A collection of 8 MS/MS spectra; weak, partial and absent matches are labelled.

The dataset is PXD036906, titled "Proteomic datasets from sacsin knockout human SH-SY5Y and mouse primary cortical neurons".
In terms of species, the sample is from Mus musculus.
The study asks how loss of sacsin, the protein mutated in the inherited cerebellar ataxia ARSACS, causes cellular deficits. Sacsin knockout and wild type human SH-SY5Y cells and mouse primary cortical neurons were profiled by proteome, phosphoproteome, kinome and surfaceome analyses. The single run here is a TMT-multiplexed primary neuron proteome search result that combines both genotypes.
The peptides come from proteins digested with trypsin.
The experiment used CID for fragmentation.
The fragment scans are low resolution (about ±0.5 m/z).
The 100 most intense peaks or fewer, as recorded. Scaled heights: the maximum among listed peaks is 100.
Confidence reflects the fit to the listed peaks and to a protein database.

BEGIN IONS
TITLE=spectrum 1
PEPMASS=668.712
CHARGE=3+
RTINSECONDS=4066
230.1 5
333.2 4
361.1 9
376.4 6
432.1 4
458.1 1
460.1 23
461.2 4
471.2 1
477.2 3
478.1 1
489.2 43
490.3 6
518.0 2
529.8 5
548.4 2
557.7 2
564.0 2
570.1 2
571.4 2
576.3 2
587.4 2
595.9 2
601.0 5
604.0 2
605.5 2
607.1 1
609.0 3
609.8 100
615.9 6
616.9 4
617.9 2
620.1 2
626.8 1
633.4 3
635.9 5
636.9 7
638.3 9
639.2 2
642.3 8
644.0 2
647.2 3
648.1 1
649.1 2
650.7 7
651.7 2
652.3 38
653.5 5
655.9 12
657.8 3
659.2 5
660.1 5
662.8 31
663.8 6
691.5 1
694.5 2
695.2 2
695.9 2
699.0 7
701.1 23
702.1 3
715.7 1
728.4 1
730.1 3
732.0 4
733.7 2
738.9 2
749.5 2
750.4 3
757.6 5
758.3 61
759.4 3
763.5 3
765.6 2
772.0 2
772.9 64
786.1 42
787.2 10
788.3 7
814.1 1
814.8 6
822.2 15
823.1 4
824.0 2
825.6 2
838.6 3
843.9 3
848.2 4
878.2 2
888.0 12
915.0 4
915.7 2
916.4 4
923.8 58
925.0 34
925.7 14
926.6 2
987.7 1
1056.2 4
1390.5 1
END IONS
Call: [TMT6plex]-MVPNDC[Carbamidomethyl]K[TMT6plex]PDLK[TMT6plex]
Reliability: high
Fragment assignments: 489.2 y2, 529.8 y5++, 609.8 y6++, 772.9 y9++, 822.2 y10++, 361.1 b1, 460.1 b2, 786.1 b5, 652.3 b7++, 758.3 b9++, 814.8 b10++, 333.2 a1, 432.1 a2, 701.1 b8++ or y4, 662.8 parent-H2O+++, 461.2 b2 isotope, 490.3 y2 isotope, 787.2 b5 isotope

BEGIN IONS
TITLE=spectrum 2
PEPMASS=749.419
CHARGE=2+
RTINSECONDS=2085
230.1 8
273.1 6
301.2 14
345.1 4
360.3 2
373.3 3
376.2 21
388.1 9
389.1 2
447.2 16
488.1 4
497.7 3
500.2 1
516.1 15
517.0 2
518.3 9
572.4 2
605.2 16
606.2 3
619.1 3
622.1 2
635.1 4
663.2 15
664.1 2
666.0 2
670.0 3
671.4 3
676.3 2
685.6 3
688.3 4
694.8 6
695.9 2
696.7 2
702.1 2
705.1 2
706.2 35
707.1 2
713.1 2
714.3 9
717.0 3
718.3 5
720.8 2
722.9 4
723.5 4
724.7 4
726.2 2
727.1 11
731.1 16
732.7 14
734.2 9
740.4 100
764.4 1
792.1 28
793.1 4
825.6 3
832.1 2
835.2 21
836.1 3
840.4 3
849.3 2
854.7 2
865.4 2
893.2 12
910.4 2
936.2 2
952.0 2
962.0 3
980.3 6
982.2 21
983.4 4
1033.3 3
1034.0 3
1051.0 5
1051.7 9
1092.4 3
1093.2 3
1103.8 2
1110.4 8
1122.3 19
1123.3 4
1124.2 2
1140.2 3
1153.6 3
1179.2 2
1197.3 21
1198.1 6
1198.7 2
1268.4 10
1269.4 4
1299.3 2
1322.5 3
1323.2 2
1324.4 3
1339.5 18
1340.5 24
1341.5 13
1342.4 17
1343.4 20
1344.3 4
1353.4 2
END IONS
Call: [TMT6plex]-AEARRS[Phospho]AAK[TMT6plex]
Reliability: very low
Fragment assignments: 376.2 y1, 447.2 y2, 518.3 y3, 301.2 b1, 1122.3 b8, 273.1 a1, 740.4 parent-H2O++, 1123.3 b8 isotope

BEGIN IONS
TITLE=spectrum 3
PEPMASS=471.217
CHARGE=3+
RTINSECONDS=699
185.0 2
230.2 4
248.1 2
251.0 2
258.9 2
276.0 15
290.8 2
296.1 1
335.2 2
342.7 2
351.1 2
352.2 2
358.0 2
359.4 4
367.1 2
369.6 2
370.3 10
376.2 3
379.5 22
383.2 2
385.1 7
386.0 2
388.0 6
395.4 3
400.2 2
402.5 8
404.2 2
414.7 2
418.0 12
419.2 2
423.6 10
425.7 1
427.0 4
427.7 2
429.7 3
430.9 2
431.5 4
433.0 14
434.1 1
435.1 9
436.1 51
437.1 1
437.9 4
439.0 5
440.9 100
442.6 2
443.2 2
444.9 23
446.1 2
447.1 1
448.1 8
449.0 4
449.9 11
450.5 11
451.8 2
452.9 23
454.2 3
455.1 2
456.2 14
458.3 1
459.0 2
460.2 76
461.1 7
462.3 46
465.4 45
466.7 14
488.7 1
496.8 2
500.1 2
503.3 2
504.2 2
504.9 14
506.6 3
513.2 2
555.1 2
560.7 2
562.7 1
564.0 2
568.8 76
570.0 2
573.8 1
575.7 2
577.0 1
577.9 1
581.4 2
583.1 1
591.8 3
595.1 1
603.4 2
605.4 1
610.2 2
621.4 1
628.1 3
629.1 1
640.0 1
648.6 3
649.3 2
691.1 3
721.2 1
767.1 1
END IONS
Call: no reliable match

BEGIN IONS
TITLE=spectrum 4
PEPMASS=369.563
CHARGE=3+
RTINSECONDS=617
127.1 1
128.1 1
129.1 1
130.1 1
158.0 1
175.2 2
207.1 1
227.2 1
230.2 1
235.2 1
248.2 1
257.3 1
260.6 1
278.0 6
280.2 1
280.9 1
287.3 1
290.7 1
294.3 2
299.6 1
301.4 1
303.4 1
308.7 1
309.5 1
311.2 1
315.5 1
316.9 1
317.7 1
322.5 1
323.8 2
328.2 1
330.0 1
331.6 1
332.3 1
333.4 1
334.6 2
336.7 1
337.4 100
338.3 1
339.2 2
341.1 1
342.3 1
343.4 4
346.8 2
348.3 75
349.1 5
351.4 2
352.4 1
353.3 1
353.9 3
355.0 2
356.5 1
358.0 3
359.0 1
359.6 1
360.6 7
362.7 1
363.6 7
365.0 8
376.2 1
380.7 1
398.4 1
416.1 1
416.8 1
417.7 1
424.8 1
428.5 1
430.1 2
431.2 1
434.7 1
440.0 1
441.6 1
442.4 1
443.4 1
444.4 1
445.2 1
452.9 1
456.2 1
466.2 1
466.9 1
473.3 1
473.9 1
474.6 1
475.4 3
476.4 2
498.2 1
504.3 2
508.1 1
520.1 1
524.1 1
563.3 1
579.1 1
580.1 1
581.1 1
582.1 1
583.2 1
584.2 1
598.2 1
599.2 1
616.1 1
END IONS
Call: no confident match

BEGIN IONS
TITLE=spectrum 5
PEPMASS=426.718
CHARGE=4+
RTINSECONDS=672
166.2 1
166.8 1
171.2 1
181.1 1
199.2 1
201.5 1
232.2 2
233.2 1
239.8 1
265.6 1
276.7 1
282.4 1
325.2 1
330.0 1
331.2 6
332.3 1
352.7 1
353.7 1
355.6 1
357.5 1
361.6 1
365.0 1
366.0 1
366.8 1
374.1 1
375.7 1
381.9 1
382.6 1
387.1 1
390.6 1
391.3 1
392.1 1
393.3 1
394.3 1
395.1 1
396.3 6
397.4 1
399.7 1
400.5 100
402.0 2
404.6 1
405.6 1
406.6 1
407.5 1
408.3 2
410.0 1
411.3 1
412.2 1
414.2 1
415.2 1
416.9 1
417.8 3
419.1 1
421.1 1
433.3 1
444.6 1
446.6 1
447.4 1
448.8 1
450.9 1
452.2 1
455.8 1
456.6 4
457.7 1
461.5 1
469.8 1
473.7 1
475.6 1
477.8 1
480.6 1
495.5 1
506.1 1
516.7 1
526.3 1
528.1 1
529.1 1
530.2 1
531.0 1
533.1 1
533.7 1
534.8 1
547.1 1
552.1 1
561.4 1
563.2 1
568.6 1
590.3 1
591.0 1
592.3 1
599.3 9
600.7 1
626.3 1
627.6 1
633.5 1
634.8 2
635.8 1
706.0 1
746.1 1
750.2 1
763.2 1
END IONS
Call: none found

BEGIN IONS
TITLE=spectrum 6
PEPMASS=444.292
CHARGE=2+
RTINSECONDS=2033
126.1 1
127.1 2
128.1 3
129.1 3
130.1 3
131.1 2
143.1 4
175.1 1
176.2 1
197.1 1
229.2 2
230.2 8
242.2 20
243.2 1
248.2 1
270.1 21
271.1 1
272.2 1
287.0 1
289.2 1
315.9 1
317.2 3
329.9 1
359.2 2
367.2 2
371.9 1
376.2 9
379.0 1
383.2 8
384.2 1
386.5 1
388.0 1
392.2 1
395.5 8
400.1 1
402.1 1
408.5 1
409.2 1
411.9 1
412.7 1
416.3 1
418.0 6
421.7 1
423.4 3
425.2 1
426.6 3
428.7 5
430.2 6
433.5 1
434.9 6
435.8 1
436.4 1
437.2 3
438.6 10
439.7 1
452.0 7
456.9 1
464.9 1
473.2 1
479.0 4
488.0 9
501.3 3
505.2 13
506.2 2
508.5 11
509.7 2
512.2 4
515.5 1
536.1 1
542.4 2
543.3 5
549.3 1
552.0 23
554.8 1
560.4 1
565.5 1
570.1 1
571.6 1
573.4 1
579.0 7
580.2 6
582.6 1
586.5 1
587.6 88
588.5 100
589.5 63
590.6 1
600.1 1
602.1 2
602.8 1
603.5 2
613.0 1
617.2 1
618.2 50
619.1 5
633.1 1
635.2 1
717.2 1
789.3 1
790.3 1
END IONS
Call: unidentified

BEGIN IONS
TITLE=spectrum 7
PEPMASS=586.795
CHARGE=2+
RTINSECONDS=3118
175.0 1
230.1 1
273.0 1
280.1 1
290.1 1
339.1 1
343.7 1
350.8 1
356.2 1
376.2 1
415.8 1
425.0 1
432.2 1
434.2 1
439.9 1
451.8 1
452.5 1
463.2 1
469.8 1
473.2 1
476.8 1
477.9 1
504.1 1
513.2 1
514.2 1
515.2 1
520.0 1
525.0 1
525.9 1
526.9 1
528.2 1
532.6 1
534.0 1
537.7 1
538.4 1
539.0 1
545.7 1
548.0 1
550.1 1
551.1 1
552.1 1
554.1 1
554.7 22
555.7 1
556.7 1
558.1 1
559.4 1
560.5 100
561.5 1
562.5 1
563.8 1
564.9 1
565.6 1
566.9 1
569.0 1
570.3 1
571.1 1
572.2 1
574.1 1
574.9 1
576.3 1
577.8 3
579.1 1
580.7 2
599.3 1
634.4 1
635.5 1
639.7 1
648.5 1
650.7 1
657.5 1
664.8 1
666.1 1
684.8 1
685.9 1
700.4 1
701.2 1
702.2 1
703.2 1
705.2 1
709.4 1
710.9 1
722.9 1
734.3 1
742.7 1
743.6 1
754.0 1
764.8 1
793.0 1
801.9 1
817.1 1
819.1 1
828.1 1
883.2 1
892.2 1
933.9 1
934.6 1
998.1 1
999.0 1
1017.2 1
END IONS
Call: unidentified

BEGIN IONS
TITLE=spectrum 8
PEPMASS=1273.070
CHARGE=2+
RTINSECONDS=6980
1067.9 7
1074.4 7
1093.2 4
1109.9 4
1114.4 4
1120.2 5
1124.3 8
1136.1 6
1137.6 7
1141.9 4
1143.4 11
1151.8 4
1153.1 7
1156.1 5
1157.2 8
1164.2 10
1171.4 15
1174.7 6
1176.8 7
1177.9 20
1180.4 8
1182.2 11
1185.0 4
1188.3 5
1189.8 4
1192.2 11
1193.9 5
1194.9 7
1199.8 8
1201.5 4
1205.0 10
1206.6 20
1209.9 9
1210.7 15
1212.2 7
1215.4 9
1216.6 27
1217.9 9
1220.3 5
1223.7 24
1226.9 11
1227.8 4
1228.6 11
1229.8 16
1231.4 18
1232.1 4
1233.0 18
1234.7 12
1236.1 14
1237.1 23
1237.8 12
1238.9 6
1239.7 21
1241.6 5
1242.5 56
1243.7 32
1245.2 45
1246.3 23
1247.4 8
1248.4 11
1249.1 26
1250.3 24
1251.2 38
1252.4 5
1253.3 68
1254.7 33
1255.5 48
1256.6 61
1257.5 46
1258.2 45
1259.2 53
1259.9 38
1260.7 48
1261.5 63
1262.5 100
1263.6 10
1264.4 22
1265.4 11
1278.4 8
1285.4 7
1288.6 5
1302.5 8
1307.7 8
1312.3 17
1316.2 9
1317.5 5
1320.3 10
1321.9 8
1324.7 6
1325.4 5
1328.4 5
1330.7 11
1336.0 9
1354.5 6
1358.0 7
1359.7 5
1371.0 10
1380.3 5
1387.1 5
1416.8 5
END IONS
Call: unassigned